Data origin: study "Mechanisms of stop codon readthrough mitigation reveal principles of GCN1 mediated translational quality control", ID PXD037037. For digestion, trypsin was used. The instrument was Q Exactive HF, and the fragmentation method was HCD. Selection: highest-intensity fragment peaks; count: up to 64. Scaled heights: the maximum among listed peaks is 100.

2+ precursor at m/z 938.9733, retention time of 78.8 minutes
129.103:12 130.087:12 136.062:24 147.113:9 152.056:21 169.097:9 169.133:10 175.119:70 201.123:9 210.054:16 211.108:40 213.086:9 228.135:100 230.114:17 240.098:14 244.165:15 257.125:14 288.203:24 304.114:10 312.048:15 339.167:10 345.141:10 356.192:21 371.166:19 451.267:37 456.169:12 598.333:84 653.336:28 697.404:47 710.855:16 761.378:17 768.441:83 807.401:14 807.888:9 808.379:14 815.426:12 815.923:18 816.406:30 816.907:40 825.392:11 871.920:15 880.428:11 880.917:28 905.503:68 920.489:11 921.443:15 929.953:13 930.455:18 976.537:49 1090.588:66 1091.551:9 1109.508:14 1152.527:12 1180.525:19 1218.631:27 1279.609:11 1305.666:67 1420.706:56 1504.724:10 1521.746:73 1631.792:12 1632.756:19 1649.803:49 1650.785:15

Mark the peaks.
228.14 = b2, 598.33 = y4, 768.44 = y6, 1521.75 = y13, 175.12 = y1, 905.50 = y7, 1305.67 = y11, 1090.59 = y9, 1420.71 = y12, 1649.80 = y14, 976.54 = y8, 697.40 = y5, 816.91 = y14-NH3 2+, 211.11 = b2-NH3, 451.27 = y3, 816.41 = y14-H2O 2+, 653.34 = y11 2+, 880.92 = y15-NH3 2+, 1218.63 = y10, 288.20 = y2, 356.19 = b3, 1632.76 = y14-NH3, 1180.53 = b11, 930.46 = parent-NH3 2+, 761.38 = y13 2+, 230.11 = internal QT, 710.86 = y12 2+, 257.13 = internal QQ, 1109.51 = b10, 929.95 = parent-H2O 2+, 1631.79 = y14-H2O, 1279.61 = b12, 880.43 = y15-H2O 2+, 825.39 = y14 2+, 304.11 = internal TDS, 1504.72 = y13-NH3, 345.14 = internal QTD, 339.17 = b3-NH3

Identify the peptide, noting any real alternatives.
VQQTDSQNAHAVFYLR
Estimated confidence: 99%
Other contenders: none

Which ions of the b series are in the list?
b2, b3, b10, b11 and b12.

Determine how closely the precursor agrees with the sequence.
The expected m/z is 938.9687, making the error +4.9 ppm.